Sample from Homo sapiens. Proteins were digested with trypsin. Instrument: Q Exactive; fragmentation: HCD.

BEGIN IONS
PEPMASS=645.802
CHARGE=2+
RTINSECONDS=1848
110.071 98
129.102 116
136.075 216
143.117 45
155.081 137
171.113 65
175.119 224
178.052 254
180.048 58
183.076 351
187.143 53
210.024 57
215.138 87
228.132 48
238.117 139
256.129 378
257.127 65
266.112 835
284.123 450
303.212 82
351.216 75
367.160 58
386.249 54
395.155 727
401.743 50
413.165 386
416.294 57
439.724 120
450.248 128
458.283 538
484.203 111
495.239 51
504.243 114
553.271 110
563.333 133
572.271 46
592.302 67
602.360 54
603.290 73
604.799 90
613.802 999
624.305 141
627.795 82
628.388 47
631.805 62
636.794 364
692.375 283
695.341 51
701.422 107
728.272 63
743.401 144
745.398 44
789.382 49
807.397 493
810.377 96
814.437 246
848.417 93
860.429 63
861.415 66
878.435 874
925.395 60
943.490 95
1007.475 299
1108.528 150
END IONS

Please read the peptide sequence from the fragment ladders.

The neutral mass calculated from the precursor m/z 645.802 and charge 2+ is 1289.589 Da.

y series, C-terminal residue first, counted from water plus a proton (19.018):
y1 175.119: +156.101 = R
y2 303.212: +128.093 = K
y3 450.248: +147.036 = M(+15.99)
y4 563.333: +113.085 = L/I
y5 692.375: +129.042 = E
y6 807.397: +115.022 = D
y7 878.435: +71.038 = A
y8 1007.475: +129.040 = E
y9 1108.528: +101.053 = T
Interval from the last y ion to the full peptide (MH+): 182.07 = an unresolved gap

Take a proton (1.007) as the start and read the b series from the N-terminus:
b 183.076: +182.069 = an unresolved gap
b 284.123: +101.047 = T
b 413.165: +129.042 = E
b 484.203: +71.038 = A
b 728.272: +244.069 = a gap, perhaps D + E, or M(+15.99) + P

Result: [182.069 Da]TEADELM[Oxidation]KR, incomplete where a mass is shown. Any L could be I.

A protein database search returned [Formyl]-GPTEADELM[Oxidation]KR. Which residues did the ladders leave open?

Gap 182.069 -> [Formyl]-GP (182.069)
The whole peptide comes to 1289.592 Da, against 1289.589 measured.

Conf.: strong
Fragment ions: {"a2": 155.081, "y1": 175.119, "b2": 183.076, "a3": 256.129, "b3-H2O": 266.112, "b3": 284.123, "y2": 303.212, "y3-CH4SO": 386.249, "b4-H2O": 395.155, "b4": 413.165, "y7++": 439.724, "y3": 450.248, "b5": 484.203, "y8-H2O++": 495.239, "y8++": 504.243, "y4": 563.333, "y10++": 603.290, "p-CH4SO++": 613.802, "p-H2O++": 636.794, "y5": 692.375, "b7": 728.272, "y6-CH4SO": 743.401, "y6-H2O": 789.382, "y6": 807.397, "y7-CH4SO": 814.437, "y7-H2O": 860.429, "y7-NH3": 861.415, "y7": 878.435, "y8": 1007.475, "y9": 1108.528}